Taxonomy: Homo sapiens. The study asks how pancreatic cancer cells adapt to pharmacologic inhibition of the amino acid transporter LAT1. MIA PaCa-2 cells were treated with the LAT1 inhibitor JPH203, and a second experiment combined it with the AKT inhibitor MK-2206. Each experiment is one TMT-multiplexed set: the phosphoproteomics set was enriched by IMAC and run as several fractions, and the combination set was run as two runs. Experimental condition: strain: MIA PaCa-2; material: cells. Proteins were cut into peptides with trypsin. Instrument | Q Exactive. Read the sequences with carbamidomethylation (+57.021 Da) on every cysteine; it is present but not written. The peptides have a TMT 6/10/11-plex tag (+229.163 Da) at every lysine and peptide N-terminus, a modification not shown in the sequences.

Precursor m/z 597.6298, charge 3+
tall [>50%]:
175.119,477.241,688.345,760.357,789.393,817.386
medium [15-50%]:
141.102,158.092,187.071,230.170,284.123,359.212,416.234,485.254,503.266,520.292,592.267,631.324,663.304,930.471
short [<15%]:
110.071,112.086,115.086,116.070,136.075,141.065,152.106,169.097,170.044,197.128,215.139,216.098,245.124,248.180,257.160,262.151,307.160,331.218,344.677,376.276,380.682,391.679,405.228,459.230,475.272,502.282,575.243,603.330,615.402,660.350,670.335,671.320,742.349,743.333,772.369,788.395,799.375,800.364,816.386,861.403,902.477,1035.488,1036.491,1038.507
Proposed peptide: EGSQGELTPAN[Deamidated]SQSR - 99%
Molecular formula: C69[13C]4H120N21[15N]O30
Theoretical neutral mass: 1789.8645 Da
Precursor error: +1.7 ppm
Intensity explained: 85%
Taxon: Homo sapiens
Measured neutral mass: 1789.868 Da
Order not fixed by the main ion series: S12-Q13
Identified fragments: y_1 (175.12) | y_2 (262.15) | y_4 (477.24) | y_5 (592.27) | y_6 (663.30) | y_7 (760.36) | y_7++ (380.68) | y_8 (861.40) | b_1 (359.21) | b_2 (416.23) | b_3 (503.27) | b_4 (631.32) | b_5 (688.35) | b_6 (817.39) | b_7 (930.47) | y_1-NH3 (158.09) | y_2-NH3 (245.12) | y_4-H2O (459.23) | y_5-NH3 (575.24) | y_7-H2O (742.35) | y_7-NH3 (743.33) | b_3-H2O (485.25) | b_5-H2O (670.34) | b_5-NH3 (671.32) | b_6-H2O (799.38) | b_6-NH3 (800.36) | a_1 (331.22) | a_3 (475.27) | a_4 (603.33) | a_5 (660.35) | a_6 (789.39) | a_7 (902.48) | internal-PA-CO (141.10) | internal-PA (169.10) | internal-GE (187.07) | internal-LT-H2O (197.13) | internal-LT (215.14) | internal-SQ (216.10) | internal-PAN[Deamidated] (284.12) | imm. R-NH3 (112.09) | whole tag (230.17)